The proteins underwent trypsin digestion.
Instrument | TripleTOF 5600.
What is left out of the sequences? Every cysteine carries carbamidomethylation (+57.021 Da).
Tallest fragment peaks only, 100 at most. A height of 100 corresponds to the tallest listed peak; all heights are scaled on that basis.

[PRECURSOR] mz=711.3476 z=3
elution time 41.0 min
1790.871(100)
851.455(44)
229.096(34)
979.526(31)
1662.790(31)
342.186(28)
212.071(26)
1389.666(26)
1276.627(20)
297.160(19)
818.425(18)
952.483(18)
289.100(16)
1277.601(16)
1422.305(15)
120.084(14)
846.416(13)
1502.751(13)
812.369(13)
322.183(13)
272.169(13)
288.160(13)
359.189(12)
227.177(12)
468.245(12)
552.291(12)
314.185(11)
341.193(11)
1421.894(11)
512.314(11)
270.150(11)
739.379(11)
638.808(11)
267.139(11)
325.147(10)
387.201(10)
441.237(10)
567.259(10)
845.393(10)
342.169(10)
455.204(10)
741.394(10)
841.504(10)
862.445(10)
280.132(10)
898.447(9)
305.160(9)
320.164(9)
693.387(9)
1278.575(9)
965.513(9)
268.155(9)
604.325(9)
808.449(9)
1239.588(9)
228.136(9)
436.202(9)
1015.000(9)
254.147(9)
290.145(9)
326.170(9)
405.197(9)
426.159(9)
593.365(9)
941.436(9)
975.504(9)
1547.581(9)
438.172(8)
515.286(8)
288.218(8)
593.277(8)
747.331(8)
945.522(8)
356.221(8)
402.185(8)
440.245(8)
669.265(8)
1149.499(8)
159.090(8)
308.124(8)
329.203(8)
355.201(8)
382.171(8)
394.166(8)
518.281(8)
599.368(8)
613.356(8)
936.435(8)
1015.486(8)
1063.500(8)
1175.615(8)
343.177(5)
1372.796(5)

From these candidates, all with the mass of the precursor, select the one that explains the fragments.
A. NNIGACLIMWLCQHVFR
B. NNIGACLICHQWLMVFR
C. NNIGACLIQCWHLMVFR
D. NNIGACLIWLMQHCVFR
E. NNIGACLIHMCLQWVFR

B
Matched b and y ions: 10 for A, 12 for B, 10 for C, 10 for D and 9 for E.

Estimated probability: 99%
Identified fragments: 322.183 [y2], 552.291 [y4], 851.455 [y6], 979.526 [y7], 1276.627 [y9], 638.808 [y9^2], 1389.666 [y10], 1502.751 [y11], 1662.790 [y12], 1790.871 [y14], 952.483 [y15^2], 229.096 [b2], 305.160 [y2-NH3], 212.071 [b2-NH3], 325.147 [b3-NH3], 382.171 [b4-NH3], 314.185 [a3], 159.090 [imm W]